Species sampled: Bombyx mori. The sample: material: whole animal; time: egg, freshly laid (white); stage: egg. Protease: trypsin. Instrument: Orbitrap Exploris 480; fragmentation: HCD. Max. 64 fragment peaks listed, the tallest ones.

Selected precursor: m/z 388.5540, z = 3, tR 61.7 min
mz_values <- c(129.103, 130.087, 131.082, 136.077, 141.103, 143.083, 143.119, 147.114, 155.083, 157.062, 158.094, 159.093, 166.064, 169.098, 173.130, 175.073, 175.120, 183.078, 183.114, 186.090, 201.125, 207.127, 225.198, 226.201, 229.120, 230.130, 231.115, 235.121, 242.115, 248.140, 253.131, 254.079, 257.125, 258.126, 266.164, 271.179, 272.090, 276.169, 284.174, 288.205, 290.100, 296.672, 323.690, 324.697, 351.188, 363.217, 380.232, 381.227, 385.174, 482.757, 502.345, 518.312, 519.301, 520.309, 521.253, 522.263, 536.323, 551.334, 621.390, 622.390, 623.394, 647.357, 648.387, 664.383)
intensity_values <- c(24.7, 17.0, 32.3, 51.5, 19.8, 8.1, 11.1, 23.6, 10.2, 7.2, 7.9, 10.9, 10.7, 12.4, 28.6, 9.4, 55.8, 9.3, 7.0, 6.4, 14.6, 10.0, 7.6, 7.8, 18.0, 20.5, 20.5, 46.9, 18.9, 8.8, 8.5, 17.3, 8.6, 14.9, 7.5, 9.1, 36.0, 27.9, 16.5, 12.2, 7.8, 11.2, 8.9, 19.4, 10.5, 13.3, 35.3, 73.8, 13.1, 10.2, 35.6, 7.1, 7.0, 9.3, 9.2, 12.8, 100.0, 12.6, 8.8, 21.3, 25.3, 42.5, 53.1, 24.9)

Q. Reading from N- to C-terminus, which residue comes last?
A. That is lysine (K).

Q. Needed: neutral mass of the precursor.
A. 1162.640 Da, found by subtracting 1.00728 from the m/z and multiplying the difference by 3.

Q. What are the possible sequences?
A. IDSSLPGIPHK
Estimated probability: 0.99

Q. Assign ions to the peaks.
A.
* 129.10 = y1-H2O
* 130.09 = y1-NH3
* 147.11 = y1
* 201.13 = a2
* 229.12 = b2
* 266.16 = y2-H2O
* 272.09 = int. DSS-H2O
* 276.17 = y5++
* 284.17 = y2
* 290.10 = int. DSS
* 324.70 = y6++
* 363.22 = y3-H2O
* 381.23 = y3
* 385.17 = b4-H2O
* 551.33 = y5
* 648.39 = y6

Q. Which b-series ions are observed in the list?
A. b2.

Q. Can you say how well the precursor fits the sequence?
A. The mass error is +4.8 ppm, as the calculated m/z is 388.5522.

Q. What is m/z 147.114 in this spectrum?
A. The ion y1 gives the peak at m/z 147.114; it corresponds to the last residue (K), charge 1+.

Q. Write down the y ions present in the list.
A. y1, y2, y3, y5 and y6.